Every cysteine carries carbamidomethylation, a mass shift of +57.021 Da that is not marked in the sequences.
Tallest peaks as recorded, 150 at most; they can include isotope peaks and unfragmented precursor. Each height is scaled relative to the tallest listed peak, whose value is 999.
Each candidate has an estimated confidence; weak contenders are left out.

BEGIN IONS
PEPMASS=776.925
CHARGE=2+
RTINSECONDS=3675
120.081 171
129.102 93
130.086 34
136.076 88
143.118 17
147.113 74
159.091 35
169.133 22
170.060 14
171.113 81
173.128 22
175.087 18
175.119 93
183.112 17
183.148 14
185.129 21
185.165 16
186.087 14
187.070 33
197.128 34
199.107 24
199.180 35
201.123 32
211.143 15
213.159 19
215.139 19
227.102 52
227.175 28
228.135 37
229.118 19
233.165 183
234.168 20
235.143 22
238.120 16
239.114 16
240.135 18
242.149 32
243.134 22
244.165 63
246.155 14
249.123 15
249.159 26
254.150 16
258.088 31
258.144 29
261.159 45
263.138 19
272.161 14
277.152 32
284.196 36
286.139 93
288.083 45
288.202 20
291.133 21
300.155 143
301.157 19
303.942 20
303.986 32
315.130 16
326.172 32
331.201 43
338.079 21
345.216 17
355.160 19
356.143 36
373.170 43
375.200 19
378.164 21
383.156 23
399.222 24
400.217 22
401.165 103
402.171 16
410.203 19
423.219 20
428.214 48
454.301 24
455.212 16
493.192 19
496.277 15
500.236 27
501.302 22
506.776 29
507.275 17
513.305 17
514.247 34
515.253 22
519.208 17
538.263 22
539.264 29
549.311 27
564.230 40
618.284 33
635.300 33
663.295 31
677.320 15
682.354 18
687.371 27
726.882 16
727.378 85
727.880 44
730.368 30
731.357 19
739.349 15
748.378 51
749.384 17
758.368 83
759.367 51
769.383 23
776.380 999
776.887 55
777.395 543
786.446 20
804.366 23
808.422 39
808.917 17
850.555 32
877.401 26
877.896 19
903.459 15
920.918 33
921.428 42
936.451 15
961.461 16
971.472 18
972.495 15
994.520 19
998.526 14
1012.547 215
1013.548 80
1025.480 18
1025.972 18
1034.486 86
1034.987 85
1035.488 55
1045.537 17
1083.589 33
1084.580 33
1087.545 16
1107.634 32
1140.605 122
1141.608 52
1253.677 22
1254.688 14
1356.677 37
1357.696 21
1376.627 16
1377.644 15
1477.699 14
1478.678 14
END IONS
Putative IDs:
* IGELGAPEVWGLSPK (prob. 0.99)
Molecular formula: C72H113N17O21 | Calculated monoisotopic mass: 1551.8297 Da | Intensity explained: 21% | Cleavages seen: 10 of 14 | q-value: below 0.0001 | Protein: NF-kappa-B-activating protein (NKAP, Q8N5F7) | Protein positions: 137-151 | Order not fixed by the main ion series: I1-G2, P7-E8, V9-W10, G11-L12
Ion assignments:
129.102 y1-18
130.086 y1-17
143.118 a2
147.113 y1
159.091 immonium W
171.113 b2
240.135 int. GLS-18
242.149 int. LGA
244.165 y2
258.144 int. GLS
272.161 a3
300.155 b3
301.157 b3 isotope
326.172 int. PEV
331.201 y3
355.160 int. GAPE
501.302 y5
506.776 y9^2
507.275 y9^2 isotope
682.354 int. PEVWGL
786.446 y7
1012.547 y9
1013.548 y9 isotope
1083.589 y10
1140.605 y11
1141.608 y11 isotope
1253.677 y12
1254.688 y12 isotope

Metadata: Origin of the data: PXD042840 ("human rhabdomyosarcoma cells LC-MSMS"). The sample was sourced from Homo sapiens. The sample was digested using trypsin. The mass spectrometer used was Q Exactive HF, with HCD as the fragmentation method.